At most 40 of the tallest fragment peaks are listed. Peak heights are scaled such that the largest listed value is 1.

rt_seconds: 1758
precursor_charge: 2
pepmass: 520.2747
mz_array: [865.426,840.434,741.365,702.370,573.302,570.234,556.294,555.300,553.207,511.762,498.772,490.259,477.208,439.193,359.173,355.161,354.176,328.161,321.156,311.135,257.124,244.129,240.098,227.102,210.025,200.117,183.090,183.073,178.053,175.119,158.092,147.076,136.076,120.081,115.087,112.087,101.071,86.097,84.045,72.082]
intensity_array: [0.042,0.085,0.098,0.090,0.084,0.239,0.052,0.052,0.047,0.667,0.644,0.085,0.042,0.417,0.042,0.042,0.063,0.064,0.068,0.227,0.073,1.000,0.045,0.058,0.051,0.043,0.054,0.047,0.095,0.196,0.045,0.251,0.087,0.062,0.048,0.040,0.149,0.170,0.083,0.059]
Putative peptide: (carb)-RVNAAFYR (prob. 0.75)
Precursor neutral mass: 1038.535 Da
Peak annotations: precursor-NH3++ = 511.762 | y1+ = 175.119 | y6+ = 741.365 | b6+ = 702.370 | imm Y = 136.076 | y7+ = 840.434 | int NAA = 257.124 | y2-NH3+ = 321.156 | imm F = 120.081 | imm V = 72.082 | b5+ = 555.300 | y4+ = 556.294 | y1-NH3+ = 158.092 | b1+ = 200.117 | b7+ = 865.426 | imm R-NH3 = 112.087

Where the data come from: In terms of species, the sample is from Homo sapiens. Proteolysis: trypsin. Fragmentation | HCD.